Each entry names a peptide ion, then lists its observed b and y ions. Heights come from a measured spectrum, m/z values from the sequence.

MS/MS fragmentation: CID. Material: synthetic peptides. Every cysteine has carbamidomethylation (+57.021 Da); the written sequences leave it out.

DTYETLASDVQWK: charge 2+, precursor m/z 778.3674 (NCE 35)
333.1921 | 20 y2 / 380.1452 | 1 b3 / 461.2507 | 27 y3 /
509.1878 | 11 b4 / 560.3191 | 21 y4 / 588.7984 | 1 y10++ /
610.2355 | 15 b5 / 670.3301 | 17 y11++ / 675.3461 | 40 y5 /
720.8539 | 4 y12++ / 723.3196 | 46 b6 / 762.3781 | 96 y6 /
794.3567 | 41 b7 / 833.4152 | 100 y7 / 881.3887 | 25 b8 /
946.4993 | 26 y8 / 996.4156 | 13 b9 / 1047.5470 | 30 y9 /
1095.4840 | 40 b10 / 1176.5895 | 10 y10 / 1223.5426 | 24 b11 /
1339.6528 | 1 y11 / 1409.6219 | 28 b12

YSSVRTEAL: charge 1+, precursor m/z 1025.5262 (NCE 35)
433.2293 | 1 y4 / 437.2031 | 2 b4 / 589.3304 | 5 y5 /
593.3042 | 32 b5 / 688.3988 | 7 y6 / 694.3519 | 10 b6 /
775.4308 | 7 y7 / 823.3945 | 100 b7 / 862.4629 | 4 y8 /
894.4316 | 34 b8

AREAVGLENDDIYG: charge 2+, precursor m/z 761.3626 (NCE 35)
239.1026 | 14 y2 / 352.1867 | 2 y3 / 357.1881 | 3 b3 /
428.2252 | 7 b4 / 467.2137 | 1 y4 / 527.2936 | 25 b5 /
528.2595 | 6 b10++ / 582.2406 | 2 y5 / 584.3151 | 7 b6 /
585.7729 | 17 b11++ / 642.3149 | 56 b12++ / 696.2835 | 6 y6 /
697.3992 | 35 b7 / 723.8466 | 100 b13++ / 725.8441 | 4 y13++ /
825.3261 | 14 y7 / 826.4418 | 19 b8 / 938.4102 | 2 y8 /
940.4847 | 5 b9 / 995.4316 | 17 y9 / 1055.5116 | 6 b10 /
1094.5000 | 9 y10 / 1170.5386 | 12 b11 / 1283.6227 | 85 b12 /
1294.5797 | 2 y12

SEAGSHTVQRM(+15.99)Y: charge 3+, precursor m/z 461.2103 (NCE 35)
217.0819 | 13 b2 / 288.1190 | 2 b3 / 449.2067 | 6 b9++ /
547.7560 | 8 y9++ / 583.2746 | 100 y10++ / 613.2762 | 2 y4

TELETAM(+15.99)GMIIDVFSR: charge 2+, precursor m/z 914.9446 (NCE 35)
262.1510 | 4 y2 / 344.1816 | 7 b3 / 409.2194 | 49 y3 /
473.2242 | 9 b4 / 508.2878 | 28 y4 / 574.2719 | 5 b5 /
592.7938 | 2 y10++ / 623.3148 | 100 y5 / 628.3123 | 5 y11++ /
645.3090 | 11 b6 / 678.8361 | 6 y12++ / 736.3988 | 93 y6 /
743.3574 | 7 y13++ / 792.3444 | 15 b7 / 799.8995 | 47 y14++ /
849.4828 | 82 y7 / 864.4208 | 3 y15++ / 980.5234 | 40 y8 /
1037.5448 | 86 y9 / 1093.4904 | 35 b10 / 1184.5802 | 71 y10 /
1206.5745 | 42 b11 / 1255.6173 | 42 y11 / 1321.6014 | 12 b12 /
1356.6650 | 49 y12 / 1420.6698 | 26 b13 / 1485.7076 | 12 y13 /
1567.7383 | 7 b14 / 1598.7916 | 3 y14 / 1654.7703 | 3 b15

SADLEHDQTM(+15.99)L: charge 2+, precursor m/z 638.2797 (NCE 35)
274.1034 | 7 b3 / 279.1373 | 15 y2 / 380.1850 | 19 y3 /
380.6683 | 3 y6++ / 387.1874 | 3 b4 / 448.6909 | 1 b8++ /
499.2147 | 10 b9++ / 501.7317 | 3 y8++ / 508.2436 | 14 y4 /
516.2300 | 6 b5 / 559.2451 | 17 y9++ / 572.7324 | 100 b10++ /
594.7637 | 4 y10++ / 623.2705 | 6 y5 / 653.2889 | 5 b6 /
760.3294 | 9 y6 / 768.3159 | 7 b7 / 889.3720 | 12 y7 /
896.3745 | 43 b8 / 997.4221 | 40 b9 / 1002.4561 | 5 y8 /
1117.4830 | 7 y9 / 1144.4575 | 5 b10

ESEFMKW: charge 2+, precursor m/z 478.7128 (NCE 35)
205.0972 | 23 y1 / 217.0819 | 2 b2 / 333.1921 | 100 y2 /
346.1245 | 2 b3 / 370.6754 | 3 y5++ / 464.2326 | 47 y3 /
611.3010 | 23 y4 / 624.2334 | 3 b5 / 740.3436 | 5 y5 /
752.3284 | 5 b6

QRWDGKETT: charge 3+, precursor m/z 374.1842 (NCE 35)
120.0655 | 27 y1 / 236.1268 | 9 b3++ / 268.1397 | 18 y5++ /
285.1670 | 100 b2 / 293.6403 | 45 b4++ / 325.6532 | 9 y6++ /
418.6929 | 27 y7++ / 450.7198 | 91 b7++ / 471.2463 | 9 b3 /
478.2508 | 9 y4 / 496.7434 | 18 y8++ / 501.2436 | 45 b8++ /
535.2722 | 64 y5

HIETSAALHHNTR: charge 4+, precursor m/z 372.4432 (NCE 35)
175.1190 | 1 y1 / 251.1503 | 4 b2 / 259.8087 | 2 y6+++ /
264.1379 | 2 y4++ / 276.1666 | 23 y2 / 283.4877 | 15 y7+++ /
284.6399 | 2 b5++ / 307.1667 | 33 y8+++ / 320.1585 | 2 b6++ /
332.6673 | 17 y5++ / 336.1774 | 19 y9+++ / 380.1928 | 5 b3 /
389.2094 | 30 y6++ / 390.2096 | 4 y3 / 424.7279 | 100 y7++ /
450.5689 | 2 y12+++ / 460.2465 | 67 y8++ / 481.2405 | 10 b4 /
503.7625 | 24 y9++ / 527.2685 | 4 y4 / 568.2725 | 11 b5 /
639.3097 | 6 b6 / 710.3468 | 1 b7